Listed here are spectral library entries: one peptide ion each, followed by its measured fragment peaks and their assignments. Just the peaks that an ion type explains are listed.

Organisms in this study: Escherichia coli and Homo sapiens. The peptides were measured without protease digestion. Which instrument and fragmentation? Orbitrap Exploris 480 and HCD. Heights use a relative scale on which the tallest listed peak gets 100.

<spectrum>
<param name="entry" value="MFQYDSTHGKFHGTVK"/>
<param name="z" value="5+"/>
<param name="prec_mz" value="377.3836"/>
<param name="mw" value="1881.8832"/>
<data>
  <Peak mz="110.071" intensity="30" ion="imm(H)"/>
  <Peak mz="120.081" intensity="49" ion="imm(F)"/>
  <Peak mz="129.102" intensity="61" ion="y1-H2O"/>
  <Peak mz="130.086" intensity="17" ion="y1-NH3"/>
  <Peak mz="136.076" intensity="100" ion="imm(Y)"/>
  <Peak mz="147.113" intensity="19" ion="y1"/>
  <Peak mz="251.122" intensity="28" ion="a2"/>
  <Peak mz="276.135" intensity="7" ion="internal-FQ"/>
  <Peak mz="279.118" intensity="17" ion="b2"/>
  <Peak mz="337.522" intensity="18" ion="y9^3"/>
  <Peak mz="371.203" intensity="11" ion="y10^3"/>
  <Peak mz="400.215" intensity="29" ion="y11^3"/>
  <Peak mz="404.250" intensity="13" ion="y4"/>
  <Peak mz="407.173" intensity="17" ion="b3"/>
  <Peak mz="437.253" intensity="17" ion="y8^2"/>
  <Peak mz="438.557" intensity="25" ion="y12^3"/>
  <Peak mz="505.780" intensity="21" ion="y9^2"/>
  <Peak mz="541.311" intensity="8" ion="y5"/>
  <Peak mz="688.382" intensity="7" ion="y6"/>
</data>
</spectrum>
Est. probability: 99%

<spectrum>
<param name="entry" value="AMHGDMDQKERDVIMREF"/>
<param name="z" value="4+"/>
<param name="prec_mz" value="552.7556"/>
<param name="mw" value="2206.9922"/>
<data>
  <Peak mz="110.071" intensity="83" ion="imm(H)"/>
  <Peak mz="120.081" intensity="23" ion="imm(F)"/>
  <Peak mz="175.090" intensity="48" ion="a2"/>
  <Peak mz="310.115" intensity="17" ion="internal-HGD"/>
  <Peak mz="340.144" intensity="23" ion="b3"/>
  <Peak mz="484.257" intensity="14" ion="y11^3"/>
  <Peak mz="502.236" intensity="35" ion="y16^4"/>
  <Peak mz="502.487" intensity="36" ion="y16^4+i"/>
  <Peak mz="512.190" intensity="21" ion="b5"/>
  <Peak mz="566.273" intensity="17" ion="y13^3"/>
  <Peak mz="582.270" intensity="66" ion="y4"/>
  <Peak mz="597.801" intensity="44" ion="y9^2"/>
  <Peak mz="623.627" intensity="29" ion="y15^3"/>
  <Peak mz="661.847" intensity="49" ion="y10^2"/>
  <Peak mz="669.314" intensity="100" ion="y16^3"/>
  <Peak mz="695.354" intensity="39" ion="y5"/>
  <Peak mz="717.365" intensity="25" ion="y11-NH3^2"/>
  <Peak mz="725.877" intensity="35" ion="y11^2"/>
  <Peak mz="758.258" intensity="41" ion="b7"/>
  <Peak mz="783.391" intensity="28" ion="y12^2"/>
  <Peak mz="794.425" intensity="16" ion="y6"/>
  <Peak mz="934.937" intensity="32" ion="y15^2"/>
</data>
</spectrum>
Est. probability: 99%

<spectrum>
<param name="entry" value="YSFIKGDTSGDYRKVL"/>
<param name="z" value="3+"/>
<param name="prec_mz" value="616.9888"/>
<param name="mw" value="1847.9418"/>
<data>
  <Peak mz="120.081" intensity="54" ion="imm(F)"/>
  <Peak mz="132.102" intensity="9" ion="y1"/>
  <Peak mz="136.076" intensity="100" ion="imm(Y)"/>
  <Peak mz="207.113" intensity="9" ion="internal-SF-CO"/>
  <Peak mz="223.108" intensity="28" ion="a2"/>
  <Peak mz="235.107" intensity="9" ion="internal-SF"/>
  <Peak mz="242.186" intensity="7" ion="internal-IK"/>
  <Peak mz="251.103" intensity="18" ion="b2"/>
  <Peak mz="339.719" intensity="14" ion="y5^2"/>
  <Peak mz="380.160" intensity="19" ion="b3-H2O"/>
  <Peak mz="398.171" intensity="8" ion="b3"/>
  <Peak mz="533.621" intensity="7" ion="y14^3"/>
  <Peak mz="562.633" intensity="10" ion="y15^3"/>
  <Peak mz="605.807" intensity="17" ion="y11^2"/>
  <Peak mz="611.318" intensity="7" ion="precursor-NH3^3"/>
  <Peak mz="660.850" intensity="6" ion="y12-H2O^2"/>
  <Peak mz="669.855" intensity="46" ion="y12^2"/>
  <Peak mz="678.434" intensity="20" ion="y5"/>
  <Peak mz="726.397" intensity="19" ion="y13^2"/>
  <Peak mz="799.932" intensity="19" ion="y14^2"/>
  <Peak mz="809.900" intensity="6" ion="b14^2"/>
  <Peak mz="843.448" intensity="26" ion="y15^2"/>
  <Peak mz="850.476" intensity="17" ion="y7"/>
  <Peak mz="937.508" intensity="11" ion="y8"/>
  <Peak mz="1038.560" intensity="10" ion="y9"/>
  <Peak mz="1210.611" intensity="23" ion="y11"/>
  <Peak mz="1338.706" intensity="7" ion="y12"/>
</data>
</spectrum>
Est. probability: 99%

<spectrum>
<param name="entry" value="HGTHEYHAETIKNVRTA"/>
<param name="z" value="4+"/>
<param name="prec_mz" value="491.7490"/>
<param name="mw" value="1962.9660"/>
<data>
  <Peak mz="110.071" intensity="87" ion="imm(H)"/>
  <Peak mz="136.076" intensity="29" ion="imm(Y)"/>
  <Peak mz="173.092" intensity="15" ion="y2-H2O"/>
  <Peak mz="195.088" intensity="16" ion="b2"/>
  <Peak mz="201.087" intensity="9" ion="internal-AE"/>
  <Peak mz="217.102" intensity="10" ion="b4^2"/>
  <Peak mz="281.622" intensity="17" ion="b5^2"/>
  <Peak mz="344.708" intensity="14" ion="y6^2"/>
  <Peak mz="347.204" intensity="11" ion="y3"/>
  <Peak mz="431.683" intensity="18" ion="b7^2"/>
  <Peak mz="433.191" intensity="12" ion="b4"/>
  <Peak mz="446.272" intensity="26" ion="y4"/>
  <Peak mz="467.199" intensity="16" ion="b8^2"/>
  <Peak mz="487.491" intensity="18" ion="precursor-NH3^4"/>
  <Peak mz="487.743" intensity="12" ion="precursor-NH3^4+i"/>
  <Peak mz="531.723" intensity="35" ion="b9^2"/>
  <Peak mz="551.814" intensity="17" ion="y10^2"/>
  <Peak mz="560.320" intensity="100" ion="y5"/>
  <Peak mz="562.232" intensity="17" ion="b5"/>
  <Peak mz="573.240" intensity="53" ion="b10-H2O^2"/>
  <Peak mz="582.245" intensity="34" ion="b10^2"/>
  <Peak mz="609.646" intensity="14" ion="y16^3"/>
  <Peak mz="620.344" intensity="25" ion="y11^2"/>
  <Peak mz="688.412" intensity="50" ion="y6"/>
  <Peak mz="701.873" intensity="12" ion="y12^2"/>
  <Peak mz="725.296" intensity="17" ion="b6"/>
</data>
</spectrum>
Est. probability: 99%